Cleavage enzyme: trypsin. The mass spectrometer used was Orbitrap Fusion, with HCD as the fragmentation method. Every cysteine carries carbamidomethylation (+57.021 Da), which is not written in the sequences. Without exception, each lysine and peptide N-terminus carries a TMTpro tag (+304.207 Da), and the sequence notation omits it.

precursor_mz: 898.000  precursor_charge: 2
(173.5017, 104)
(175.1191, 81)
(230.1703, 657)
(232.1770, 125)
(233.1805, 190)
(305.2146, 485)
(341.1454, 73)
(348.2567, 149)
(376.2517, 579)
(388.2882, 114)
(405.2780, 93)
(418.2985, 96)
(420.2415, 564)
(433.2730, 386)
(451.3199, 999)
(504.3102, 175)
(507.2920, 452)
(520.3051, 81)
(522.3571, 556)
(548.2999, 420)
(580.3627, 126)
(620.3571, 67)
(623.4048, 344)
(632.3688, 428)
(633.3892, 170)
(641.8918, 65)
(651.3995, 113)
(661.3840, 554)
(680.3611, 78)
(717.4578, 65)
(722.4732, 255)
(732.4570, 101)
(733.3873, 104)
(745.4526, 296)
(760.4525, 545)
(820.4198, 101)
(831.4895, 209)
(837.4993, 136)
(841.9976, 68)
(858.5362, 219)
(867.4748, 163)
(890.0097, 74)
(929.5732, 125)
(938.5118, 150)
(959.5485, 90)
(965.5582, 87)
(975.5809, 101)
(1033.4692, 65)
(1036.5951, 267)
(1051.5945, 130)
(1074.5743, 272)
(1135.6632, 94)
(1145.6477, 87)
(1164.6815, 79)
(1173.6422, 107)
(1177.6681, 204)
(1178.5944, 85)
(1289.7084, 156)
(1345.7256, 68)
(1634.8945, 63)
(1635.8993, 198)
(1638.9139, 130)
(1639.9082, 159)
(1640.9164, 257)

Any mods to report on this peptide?
No, none to report.

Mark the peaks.
451.3199	y1 +K
522.3571	y2 +A
975.5809	y6
376.2517	b1 +A
507.2920	b2 +M
733.3873	b4 +PE
820.4198	b5 +S
732.4570	y4-NH3
1173.6422	y8-H2O
348.2567	a1
341.1454	int PEN
305.2146	cleaved tag

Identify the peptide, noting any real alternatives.
AMPESPENIAK
Conf.: 99%

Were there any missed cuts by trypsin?
Zero.

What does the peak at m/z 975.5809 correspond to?
Ion: y6. m/z: 975.5809. Corresponds to the last 6 residues (PENIAK), charge 1+.

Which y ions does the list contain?
y1, y2 and y6.